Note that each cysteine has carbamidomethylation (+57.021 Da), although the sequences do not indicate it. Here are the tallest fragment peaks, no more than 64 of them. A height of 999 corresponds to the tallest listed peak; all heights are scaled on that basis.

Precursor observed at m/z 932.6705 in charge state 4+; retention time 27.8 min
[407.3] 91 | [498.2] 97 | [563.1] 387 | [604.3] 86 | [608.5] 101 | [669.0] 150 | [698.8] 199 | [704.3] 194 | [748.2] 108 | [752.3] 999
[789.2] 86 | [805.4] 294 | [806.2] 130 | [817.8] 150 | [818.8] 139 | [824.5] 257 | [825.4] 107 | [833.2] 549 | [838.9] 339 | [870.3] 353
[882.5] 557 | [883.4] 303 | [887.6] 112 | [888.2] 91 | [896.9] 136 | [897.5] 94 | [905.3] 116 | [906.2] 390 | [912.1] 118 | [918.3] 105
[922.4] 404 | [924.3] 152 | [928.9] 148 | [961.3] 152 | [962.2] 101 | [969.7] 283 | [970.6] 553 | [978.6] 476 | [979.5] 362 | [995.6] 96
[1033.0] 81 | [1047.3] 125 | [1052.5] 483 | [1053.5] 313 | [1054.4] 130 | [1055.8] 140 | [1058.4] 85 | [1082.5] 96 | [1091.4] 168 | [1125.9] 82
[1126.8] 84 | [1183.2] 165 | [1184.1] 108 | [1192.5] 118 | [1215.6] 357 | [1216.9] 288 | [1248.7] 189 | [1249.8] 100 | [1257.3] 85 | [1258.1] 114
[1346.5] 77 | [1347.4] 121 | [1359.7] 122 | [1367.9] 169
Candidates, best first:
1. QRPREEQAEPDGTDEAEK[+43.0058]ASNMYGIGCEEFLK - good, 85%
PTMs: carbamylation on K18
Elemental formula: C154H239N45O59S2
Calculated mass: 3726.6526 Da
Mass error: +0.1 ppm
Share of listed intensity explained: 35%
Backbone bonds with an ion: 14 of 31
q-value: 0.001
Protein: Myosin-4 (unc-54, P02566)
Location: 364-395
Order not fixed by the main ion series: Q1-Q7, A8-E9, P10-D11, G12-T13, E17-K18, S20-N21, G24-I25, G26-E29, F30-K32
Annotated peaks:
mz,ion
407.3,y_3
498.2,b_8²⁺ or y_8²⁺
563.1,b_9²⁺
608.5,y_10²⁺
669.0,b_11²⁺
704.3,b_18³⁺
748.2,b_13²⁺
805.4,b_14²⁺
870.3,b_15²⁺
882.5,y_7
883.4,y_7 M+1
905.3,b_16²⁺
912.1,y_24³⁺ or b_24³⁺
924.3,b_7
1052.5,y_9
1053.5,y_9 M+1
1055.8,b_18²⁺
1091.4,b_19²⁺
1215.6,y_10
1257.3,b_22²⁺
1346.5,y_11

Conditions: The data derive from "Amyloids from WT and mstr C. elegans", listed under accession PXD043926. The sample was taken from Caenorhabditis elegans. Conditions of this sample: strain: N2; genotype: wild type; material: whole worms; time: young adult; extract: amyloid enrichment (water-recovered, NaCl-precipitated insoluble fraction). Cleavage enzyme: trypsin. Run on Orbitrap Fusion Lumos, fragmented with HCD. Fragment tolerance: 0.5 m/z.